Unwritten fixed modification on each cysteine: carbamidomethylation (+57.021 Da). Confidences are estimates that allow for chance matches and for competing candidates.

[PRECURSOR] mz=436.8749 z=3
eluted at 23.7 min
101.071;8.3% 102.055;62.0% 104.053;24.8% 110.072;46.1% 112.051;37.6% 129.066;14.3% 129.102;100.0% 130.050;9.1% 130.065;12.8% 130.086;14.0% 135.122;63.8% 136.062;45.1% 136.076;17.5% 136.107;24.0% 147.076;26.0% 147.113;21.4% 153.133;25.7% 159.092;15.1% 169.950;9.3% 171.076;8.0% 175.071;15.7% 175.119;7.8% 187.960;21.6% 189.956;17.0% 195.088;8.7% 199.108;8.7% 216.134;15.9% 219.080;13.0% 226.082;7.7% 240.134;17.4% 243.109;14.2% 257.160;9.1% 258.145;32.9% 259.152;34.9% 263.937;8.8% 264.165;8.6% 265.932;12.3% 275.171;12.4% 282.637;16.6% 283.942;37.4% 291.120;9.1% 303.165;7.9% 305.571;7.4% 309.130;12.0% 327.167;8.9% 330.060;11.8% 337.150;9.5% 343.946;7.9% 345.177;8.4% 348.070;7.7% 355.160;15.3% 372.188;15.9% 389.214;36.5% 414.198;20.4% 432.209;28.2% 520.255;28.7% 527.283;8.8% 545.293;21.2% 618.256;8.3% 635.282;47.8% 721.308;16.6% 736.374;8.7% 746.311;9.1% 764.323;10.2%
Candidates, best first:
- SSKELEDMNQK	99%
Mods: none
Theoretical neutral mass: 1307.6027 Da
Precursor error: +0.1 ppm
Protein match: Troponin I, fast skeletal muscle (Tnni2, P13412)
Precursor neutral mass: 1307.603 Da
Order not shown by the fragments: none
Fragment assignments: 101.071 is immonium Q, 102.055 is immonium E, 104.053 is immonium M, 129.102 is y_1-H2O, 130.086 is y_1-NH3, 147.076 is a_2, 147.113 is y_1, 175.071 is b_2, 257.160 is y_2-H2O, 258.145 is y_2-NH3, 275.171 is y_2, 303.165 is b_3, 327.167 is internal-SKE-H2O, 345.177 is internal-SKE, 372.188 is y_3-NH3, 389.214 is y_3, 414.198 is b_4-H2O, 432.209 is b_4, 520.255 is y_4, 527.283 is b_5-H2O, 545.293 is b_5, 618.256 is y_5-NH3, 635.282 is y_5, 746.311 is y_6-H2O, 764.323 is y_6

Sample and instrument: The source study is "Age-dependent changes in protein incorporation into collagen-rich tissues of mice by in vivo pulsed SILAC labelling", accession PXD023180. The sample analysed here came from Mus musculus. Experimental condition: treatment: pulsed SILAC heavy lysine diet. Enzymatic digestion was performed using trypsin. Fragmentation was carried out by HCD.